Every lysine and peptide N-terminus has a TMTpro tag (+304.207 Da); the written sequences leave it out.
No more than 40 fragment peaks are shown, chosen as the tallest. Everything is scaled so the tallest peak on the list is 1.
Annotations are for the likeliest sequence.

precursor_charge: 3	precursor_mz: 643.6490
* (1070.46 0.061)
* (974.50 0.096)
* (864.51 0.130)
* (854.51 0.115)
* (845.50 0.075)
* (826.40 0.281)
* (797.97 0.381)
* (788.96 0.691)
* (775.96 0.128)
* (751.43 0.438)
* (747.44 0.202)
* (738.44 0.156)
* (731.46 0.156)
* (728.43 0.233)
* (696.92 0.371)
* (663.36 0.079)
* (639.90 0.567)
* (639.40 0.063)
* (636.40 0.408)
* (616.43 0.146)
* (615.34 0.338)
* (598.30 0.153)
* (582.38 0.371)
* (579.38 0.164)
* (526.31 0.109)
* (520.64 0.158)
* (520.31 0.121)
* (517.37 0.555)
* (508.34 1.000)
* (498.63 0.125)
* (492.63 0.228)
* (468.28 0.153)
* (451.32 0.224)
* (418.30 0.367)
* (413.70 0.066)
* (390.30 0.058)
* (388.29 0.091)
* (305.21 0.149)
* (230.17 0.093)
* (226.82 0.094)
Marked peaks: 598.30 [y5]; 826.40 [y7 +PM]; 413.70 [y7^2]; 1070.46 [y9 +DE]; 468.28 [b1 +Y]; 615.34 [b2 +F]; 728.43 [b3 +I]; 974.50 [b5 +MD]; 305.21 [tag ion]
Top candidate: YFIMDEPMGTHQR
Conf.: fairly confident, 90%
Formula: C79[13C]7H130N20[15N]2O24S2
Calculated monoisotopic mass: 1927.9245 Da
Precursor mass error: +0.3 ppm
Bond coverage: 7 of 12
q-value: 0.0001
Protein: DUF3972 domain-containing protein (Bd3881, Q6MGP3)
Protein positions: 44-56
Order not shown by the fragments: P7-M8, G9-R13
Further peaks fit a co-eluting peptide: IVVDKDNTTIIDGAGK/4 at m/z 643.63, with 451.32 [y1]; 508.34 [y2]; 517.37 [b2]; 579.38 [y3]; 616.43 [b3]; 636.40 [y4]; 731.46 [b4]; 751.43 [y5]; 864.51 [y6]

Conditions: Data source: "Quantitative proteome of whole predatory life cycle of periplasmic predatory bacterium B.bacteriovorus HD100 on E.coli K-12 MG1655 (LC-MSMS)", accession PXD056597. Sample from Bdellovibrio bacteriovorus HD100. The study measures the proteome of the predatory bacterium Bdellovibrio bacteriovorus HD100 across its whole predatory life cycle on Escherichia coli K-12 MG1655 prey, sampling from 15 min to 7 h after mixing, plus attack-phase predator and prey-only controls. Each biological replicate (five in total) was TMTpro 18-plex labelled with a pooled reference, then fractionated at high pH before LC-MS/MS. The sample: strain: HD100 and K-12 MG1655; material: cell pellet; genotype: wild type; medium: Ca/HEPES buffer. Protease: trypsin. Data acquired on Orbitrap Fusion Lumos.